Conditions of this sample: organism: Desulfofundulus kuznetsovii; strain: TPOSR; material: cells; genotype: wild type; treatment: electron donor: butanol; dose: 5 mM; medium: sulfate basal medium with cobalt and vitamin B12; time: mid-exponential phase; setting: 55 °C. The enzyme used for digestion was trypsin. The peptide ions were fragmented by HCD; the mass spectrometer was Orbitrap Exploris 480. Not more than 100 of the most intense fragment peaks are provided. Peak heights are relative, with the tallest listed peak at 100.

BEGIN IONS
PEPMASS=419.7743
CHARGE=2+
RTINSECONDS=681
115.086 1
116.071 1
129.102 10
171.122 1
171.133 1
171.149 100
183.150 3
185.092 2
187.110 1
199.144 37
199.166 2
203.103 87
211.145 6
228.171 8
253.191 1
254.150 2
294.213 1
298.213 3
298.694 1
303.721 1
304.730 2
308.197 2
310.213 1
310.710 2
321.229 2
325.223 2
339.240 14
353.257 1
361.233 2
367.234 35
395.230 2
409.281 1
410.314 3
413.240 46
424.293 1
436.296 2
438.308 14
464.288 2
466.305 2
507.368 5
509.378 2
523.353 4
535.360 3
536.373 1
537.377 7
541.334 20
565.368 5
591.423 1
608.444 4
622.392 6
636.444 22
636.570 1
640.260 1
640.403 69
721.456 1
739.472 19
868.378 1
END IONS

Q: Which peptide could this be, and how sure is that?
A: VVVKPLPS
Confidence: confident

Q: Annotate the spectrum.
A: 171.149 is a2+ | 203.103 is y2+ | 640.403 is y6+ | 413.240 is y4+ | 199.144 is b2+ | 636.444 is b6+ | 541.334 is y5+ | 739.472 is y7+ | 339.240 is KPL internal | 438.308 is VKPL internal | 228.171 is VK internal | 622.392 is y6-H2O+ | 211.145 is PL internal | 298.213 is b3+ | 183.150 is PL-CO internal | 395.230 is y4-H2O+ | 308.197 is PLP internal | 325.223 is VKP internal | 185.092 is y2-H2O+ | 361.233 is y7-H2O++ | 310.213 is b6-NH3++ | 721.456 is y7-H2O+ | 424.293 is VVKP internal | 409.281 is b4-NH3+